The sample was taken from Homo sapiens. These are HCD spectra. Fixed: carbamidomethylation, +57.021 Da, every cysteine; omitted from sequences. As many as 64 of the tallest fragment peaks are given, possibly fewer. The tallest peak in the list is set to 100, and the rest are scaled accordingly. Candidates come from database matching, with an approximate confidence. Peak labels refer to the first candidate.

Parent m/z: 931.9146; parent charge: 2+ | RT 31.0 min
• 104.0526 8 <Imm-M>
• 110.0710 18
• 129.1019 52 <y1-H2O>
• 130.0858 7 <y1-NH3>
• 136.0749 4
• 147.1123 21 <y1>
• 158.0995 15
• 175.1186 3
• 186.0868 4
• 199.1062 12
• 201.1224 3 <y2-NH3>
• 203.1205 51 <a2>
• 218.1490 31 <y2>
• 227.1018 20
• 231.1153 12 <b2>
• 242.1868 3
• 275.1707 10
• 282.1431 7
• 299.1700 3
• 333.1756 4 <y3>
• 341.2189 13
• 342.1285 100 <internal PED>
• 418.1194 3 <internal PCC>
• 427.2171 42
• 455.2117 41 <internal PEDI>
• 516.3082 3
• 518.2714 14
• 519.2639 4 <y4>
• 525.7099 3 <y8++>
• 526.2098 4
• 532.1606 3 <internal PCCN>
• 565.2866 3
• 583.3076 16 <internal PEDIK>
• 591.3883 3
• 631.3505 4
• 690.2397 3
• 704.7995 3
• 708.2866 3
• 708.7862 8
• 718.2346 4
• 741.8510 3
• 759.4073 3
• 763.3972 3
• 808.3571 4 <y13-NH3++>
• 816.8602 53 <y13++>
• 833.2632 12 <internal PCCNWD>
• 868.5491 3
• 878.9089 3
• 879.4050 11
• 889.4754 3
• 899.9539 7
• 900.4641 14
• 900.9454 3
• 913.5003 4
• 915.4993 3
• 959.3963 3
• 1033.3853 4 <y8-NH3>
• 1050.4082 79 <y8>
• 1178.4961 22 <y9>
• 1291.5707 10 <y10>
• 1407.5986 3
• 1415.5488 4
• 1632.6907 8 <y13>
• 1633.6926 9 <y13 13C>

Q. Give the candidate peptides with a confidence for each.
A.
  MVPEDIKPCCNWDAK 0.99

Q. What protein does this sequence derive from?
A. Helicase MOV-10 (MOV10, Q9HCE1), residues 587 to 601.